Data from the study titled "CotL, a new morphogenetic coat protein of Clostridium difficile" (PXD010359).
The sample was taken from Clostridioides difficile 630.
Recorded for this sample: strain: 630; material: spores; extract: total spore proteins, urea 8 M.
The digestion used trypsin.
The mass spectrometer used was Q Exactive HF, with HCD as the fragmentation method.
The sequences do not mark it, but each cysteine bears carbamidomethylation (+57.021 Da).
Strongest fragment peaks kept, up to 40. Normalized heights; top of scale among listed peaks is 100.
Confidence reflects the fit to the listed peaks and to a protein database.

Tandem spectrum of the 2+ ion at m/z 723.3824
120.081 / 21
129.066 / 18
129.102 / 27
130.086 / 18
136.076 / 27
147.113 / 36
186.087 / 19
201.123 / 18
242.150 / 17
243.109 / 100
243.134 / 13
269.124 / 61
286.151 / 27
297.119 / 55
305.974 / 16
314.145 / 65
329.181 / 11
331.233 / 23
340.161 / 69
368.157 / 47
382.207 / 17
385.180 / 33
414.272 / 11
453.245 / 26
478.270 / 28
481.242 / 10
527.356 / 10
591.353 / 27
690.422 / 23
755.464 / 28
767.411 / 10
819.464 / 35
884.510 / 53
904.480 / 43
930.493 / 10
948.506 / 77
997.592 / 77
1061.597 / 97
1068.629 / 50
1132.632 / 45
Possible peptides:
#1 AGNAALEEVLM(ox)ALK [fairly confident, 90%]
Mods: oxidation on M11
Theoretical neutral mass: 1444.7596 Da
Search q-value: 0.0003
Protein match: Trans-homoaconitate synthase (aksA, Q18A29)
Taxon: Clostridioides difficile
Neutral mass: 1444.750 Da
Residues whose order the peaks leave open: A1-G2, A12-L13
Peak annotations:
mz,ion
147.113,y1
331.233,y3
478.270,y4
591.353,y5
690.422,y6
819.464,y7
948.506,y8
1061.597,y9
1132.632,y10
129.066,b2
243.109,b3
314.145,b4
385.180,b5
129.102,y1-18
130.086,y1-17
414.272,y4-64
527.356,y5-64
755.464,y7-64
884.510,y8-64
930.493,y8-18
997.592,y9-64
1068.629,y10-64
297.119,b4-17
368.157,b5-17
481.242,b6-17
286.151,a4
186.087,internal-NA
243.134,internal-LE